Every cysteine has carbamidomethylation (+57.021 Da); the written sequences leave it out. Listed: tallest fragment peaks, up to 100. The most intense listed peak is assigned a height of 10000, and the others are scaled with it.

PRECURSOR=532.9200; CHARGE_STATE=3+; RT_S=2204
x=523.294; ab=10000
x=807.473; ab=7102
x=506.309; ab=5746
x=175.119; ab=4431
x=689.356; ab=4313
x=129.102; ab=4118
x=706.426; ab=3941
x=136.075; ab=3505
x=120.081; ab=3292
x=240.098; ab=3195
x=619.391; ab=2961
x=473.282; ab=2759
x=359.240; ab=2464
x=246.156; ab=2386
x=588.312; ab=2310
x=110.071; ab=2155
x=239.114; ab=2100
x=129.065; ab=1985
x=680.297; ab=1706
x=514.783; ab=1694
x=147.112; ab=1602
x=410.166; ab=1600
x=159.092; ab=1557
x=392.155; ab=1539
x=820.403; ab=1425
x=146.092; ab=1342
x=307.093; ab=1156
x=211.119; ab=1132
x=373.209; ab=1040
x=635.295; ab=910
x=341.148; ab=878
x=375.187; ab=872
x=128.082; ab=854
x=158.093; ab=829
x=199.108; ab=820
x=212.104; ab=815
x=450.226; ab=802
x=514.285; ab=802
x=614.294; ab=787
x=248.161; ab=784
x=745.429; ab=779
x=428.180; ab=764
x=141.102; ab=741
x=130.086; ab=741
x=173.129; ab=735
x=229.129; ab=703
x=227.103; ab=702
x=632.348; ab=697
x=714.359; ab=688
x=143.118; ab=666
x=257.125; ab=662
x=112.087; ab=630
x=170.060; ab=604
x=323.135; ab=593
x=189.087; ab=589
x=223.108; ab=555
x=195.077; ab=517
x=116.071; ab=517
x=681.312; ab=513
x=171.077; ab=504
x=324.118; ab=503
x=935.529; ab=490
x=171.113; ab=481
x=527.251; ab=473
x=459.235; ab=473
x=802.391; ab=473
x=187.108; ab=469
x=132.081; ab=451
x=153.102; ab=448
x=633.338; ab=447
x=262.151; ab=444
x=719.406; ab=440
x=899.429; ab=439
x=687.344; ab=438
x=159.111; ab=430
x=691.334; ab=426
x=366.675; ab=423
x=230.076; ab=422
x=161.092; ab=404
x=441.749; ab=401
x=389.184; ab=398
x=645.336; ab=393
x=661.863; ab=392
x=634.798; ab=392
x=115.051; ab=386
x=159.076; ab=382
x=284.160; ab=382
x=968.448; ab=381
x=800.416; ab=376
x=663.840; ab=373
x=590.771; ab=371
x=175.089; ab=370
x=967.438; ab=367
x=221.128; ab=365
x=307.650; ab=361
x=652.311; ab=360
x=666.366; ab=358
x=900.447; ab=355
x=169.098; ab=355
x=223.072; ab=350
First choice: WKSDYPMTDGQLR (very high)
Modified residues: none; Formula: C70H105N19O22S; Theoretical neutral mass: 1595.7402 Da; Precursor error: -1.3 ppm; Intensity explained: 22%; Neutral mass: 1595.738 Da; Stretches of unproven order: W1-K2, S3-Y5, G10-L12
Peak identities: imm R-NH3 at 112.087; imm Y at 136.075; b2^2 at 158.093; imm W at 159.092; y1 at 175.119; b6^2 at 389.184; y8-H2O^2 at 450.226; y8^2 at 459.235; y4 at 473.282; precursor-NH3^3 at 527.251; y5 at 588.312; a5 at 652.311; b5 at 680.297; y6 at 689.356; y7-H2O at 802.391; y7 at 820.403; y8-H2O at 899.429
Looks chimeric with: QQTSLFIAR (2+, m/z 532.30): y2 at 246.156; b2 at 257.125; y3 at 359.240; y4 at 506.309; y5 at 619.391; y6 at 706.426; y7 at 807.473; y8 at 935.529

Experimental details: The study covers Homo sapiens and Mus musculus. Sample conditions: strain: C57BL/6; material: cerebellum; genotype: wild type; extract: whole tissue lysate (8 M urea); method: Orbitrap Exploris 480. Digestion of the proteins employed trypsin. Fragmented using HCD.